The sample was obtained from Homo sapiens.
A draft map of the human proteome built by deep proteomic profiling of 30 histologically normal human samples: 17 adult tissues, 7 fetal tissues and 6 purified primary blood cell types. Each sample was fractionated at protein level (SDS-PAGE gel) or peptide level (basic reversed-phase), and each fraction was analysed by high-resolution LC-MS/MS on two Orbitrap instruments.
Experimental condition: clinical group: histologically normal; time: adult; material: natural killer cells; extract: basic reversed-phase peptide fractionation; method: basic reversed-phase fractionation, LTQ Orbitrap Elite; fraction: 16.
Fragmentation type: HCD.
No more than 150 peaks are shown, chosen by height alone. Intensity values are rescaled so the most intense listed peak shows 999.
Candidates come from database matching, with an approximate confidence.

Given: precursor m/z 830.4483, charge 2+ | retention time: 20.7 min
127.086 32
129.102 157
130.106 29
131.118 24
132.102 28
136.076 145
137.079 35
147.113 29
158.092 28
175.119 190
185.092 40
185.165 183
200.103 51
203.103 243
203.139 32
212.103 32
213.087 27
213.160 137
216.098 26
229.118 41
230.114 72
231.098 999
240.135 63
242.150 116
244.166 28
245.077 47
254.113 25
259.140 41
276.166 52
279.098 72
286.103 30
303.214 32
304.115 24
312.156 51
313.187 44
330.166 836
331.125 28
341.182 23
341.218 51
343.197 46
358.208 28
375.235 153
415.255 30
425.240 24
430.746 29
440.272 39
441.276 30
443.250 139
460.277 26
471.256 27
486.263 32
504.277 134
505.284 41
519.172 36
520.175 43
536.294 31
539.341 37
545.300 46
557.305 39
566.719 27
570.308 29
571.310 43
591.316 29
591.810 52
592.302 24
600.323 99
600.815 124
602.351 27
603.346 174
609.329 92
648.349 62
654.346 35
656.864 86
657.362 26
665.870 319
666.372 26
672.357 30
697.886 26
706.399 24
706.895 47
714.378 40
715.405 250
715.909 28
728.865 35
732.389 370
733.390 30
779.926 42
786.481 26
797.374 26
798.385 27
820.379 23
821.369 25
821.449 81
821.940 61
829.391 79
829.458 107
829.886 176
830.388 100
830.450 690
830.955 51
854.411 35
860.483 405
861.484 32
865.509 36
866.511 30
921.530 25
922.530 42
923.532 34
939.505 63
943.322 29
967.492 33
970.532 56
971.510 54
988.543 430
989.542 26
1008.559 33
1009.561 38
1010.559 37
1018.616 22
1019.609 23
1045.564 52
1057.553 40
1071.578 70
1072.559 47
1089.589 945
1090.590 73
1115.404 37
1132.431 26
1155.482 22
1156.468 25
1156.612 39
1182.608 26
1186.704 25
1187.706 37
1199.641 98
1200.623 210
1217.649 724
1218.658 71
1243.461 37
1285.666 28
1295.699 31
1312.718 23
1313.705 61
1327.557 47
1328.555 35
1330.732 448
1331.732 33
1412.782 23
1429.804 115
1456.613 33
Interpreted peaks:
y1+: 175.119
y2+: 276.166
y3+: 375.235
y4+: 504.277
y5+: 603.346
y6+: 732.389
y7+: 860.483
y7++: 430.746
y8+: 988.543
y9+: 1089.589
y9++: 545.300
y10+: 1217.649
y10++: 609.329
y11+: 1330.732
y11++: 665.870
y12+: 1429.804
y12++: 715.405
y13++: 779.926
b2+: 231.098
b3+: 330.166
b4+: 443.250
b5+: 571.310
b6+: 672.357
b9+: 1057.553
b10+: 1156.612
b11+: 1285.666
y1-NH3+: 158.092
y2-NH3+: 259.140
y3-NH3+: 358.208
y4-H2O+: 486.263
y6-H2O+: 714.378
y8-H2O+: 970.532
y8-NH3+: 971.510
y9-H2O+: 1071.578
y9-NH3+: 1072.559
y9-H2O++: 536.294
y10-H2O+: 1199.641
y10-NH3+: 1200.623
y10-H2O++: 600.323
y10-NH3++: 600.815
y11-H2O+: 1312.718
y11-NH3+: 1313.705
y11-H2O++: 656.864
y12-NH3+: 1412.782
y12-H2O++: 706.399
y12-NH3++: 706.895
b2-H2O+: 213.087
b3-H2O+: 312.156
b4-H2O+: 425.240
b6-H2O+: 654.346
a2+: 203.103
a4+: 415.255
p-H2O++: 821.449
p-NH3++: 821.940
p++: 830.450
int(VL-CO): 185.165
int(QT-H2O): 212.103
int(VL): 213.160
int(EV): 229.118
int(QT): 230.114
int(LQ): 242.150
int(VLQ): 341.218
int(LQT): 343.197
int(LQTQ): 471.256
y4+ isotope: 505.284
y11-H2O++ isotope: 657.362
y11++ isotope: 666.372
y12++ isotope: 715.909
y6+ isotope: 733.390
p++ isotope: 830.955
y7+ isotope: 861.484
y8+ isotope: 989.542
y9+ isotope: 1090.590
y10+ isotope: 1218.658
y11+ isotope: 1331.732
Potential peptides:
  TEVLQTQKEVEVTR [high]
Modifications: none
Molecular formula: C70H122N20O26
Intensity explained: 77%
Bond coverage: 13 of 13
Neutral mass: 1658.882 Da